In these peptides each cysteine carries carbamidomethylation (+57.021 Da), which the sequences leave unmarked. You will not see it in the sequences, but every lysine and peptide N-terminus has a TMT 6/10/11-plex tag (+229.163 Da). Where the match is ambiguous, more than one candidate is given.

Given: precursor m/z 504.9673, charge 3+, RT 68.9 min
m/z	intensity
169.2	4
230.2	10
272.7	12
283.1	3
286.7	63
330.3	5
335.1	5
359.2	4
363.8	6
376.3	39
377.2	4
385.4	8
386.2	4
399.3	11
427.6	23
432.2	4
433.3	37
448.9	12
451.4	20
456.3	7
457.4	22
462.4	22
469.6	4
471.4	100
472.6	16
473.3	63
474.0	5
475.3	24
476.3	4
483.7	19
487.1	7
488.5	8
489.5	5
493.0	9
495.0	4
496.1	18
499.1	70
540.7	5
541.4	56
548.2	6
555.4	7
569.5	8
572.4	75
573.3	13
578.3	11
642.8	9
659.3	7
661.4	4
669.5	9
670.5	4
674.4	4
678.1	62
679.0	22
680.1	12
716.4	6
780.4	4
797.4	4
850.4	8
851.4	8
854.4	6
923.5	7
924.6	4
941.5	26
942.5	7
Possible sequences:
  RGEPGAGSPVK (prob. 99%)
Elemental formula: C60[13C]8H115N17[15N]2O19
Calculated monoisotopic mass: 1511.8826 Da
Error: -1.7 ppm
Matched intensity: 53%
Bonds covered: 7 of 10
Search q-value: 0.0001
Protein's organism: Rattus norvegicus
Termini: one end was not made by the enzyme
Residues whose order the peaks leave open: R1-P4
Interpreted peaks:
169.2	4	none
230.2	10	none
272.7	12	none
283.1	3	none
286.7	63	b3++ or y3++
330.3	5	y4++
335.1	5	b4++
359.2	4	none
363.8	6	b5++
376.3	39	y1
377.2	4	y1 iso1
385.4	8	y6-H2O++
386.2	4	none
399.3	11	b6++
427.6	23	b7++
432.2	4	none
433.3	37	none
448.9	12	none
451.4	20	none
456.3	7	none
457.4	22	y2-H2O
462.4	22	b8-H2O++ or y8-H2O++
469.6	4	none
471.4	100	y8++ or b8++
472.6	16	none
473.3	63	none
474.0	5	none
475.3	24	y2
476.3	4	y2 iso1
483.7	19	none
487.1	7	none
488.5	8	none
489.5	5	none
493.0	9	none
495.0	4	none
496.1	18	none
499.1	70	p-H2O+++
540.7	5	none
541.4	56	none
548.2	6	none
555.4	7	none
569.5	8	b10++
572.4	75	y3
573.3	13	y3 iso1
578.3	11	none
642.8	9	none
659.3	7	y4
661.4	4	none
669.5	9	b4
670.5	4	b4 iso1
674.4	4	none
678.1	62	none
679.0	22	none
680.1	12	none
716.4	6	y5
780.4	4	b6-NH3
797.4	4	b6
850.4	8	none
851.4	8	none
854.4	6	b7
923.5	7	none
924.6	4	none
941.5	26	b8 or y8
942.5	7	none

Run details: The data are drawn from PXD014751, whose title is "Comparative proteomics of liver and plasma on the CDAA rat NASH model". The sample derives from Rattus norvegicus. The sample: strain: Han Wistar (RjHan:WI); time: 12 weeks on diet; diet: CDAA and CSAA animals mixed in one TMT plex. The protease here was trypsin. The instrument in this experiment was Orbitrap Fusion Lumos; ions were fragmented by CID. Fragment tolerance: 0.5 m/z.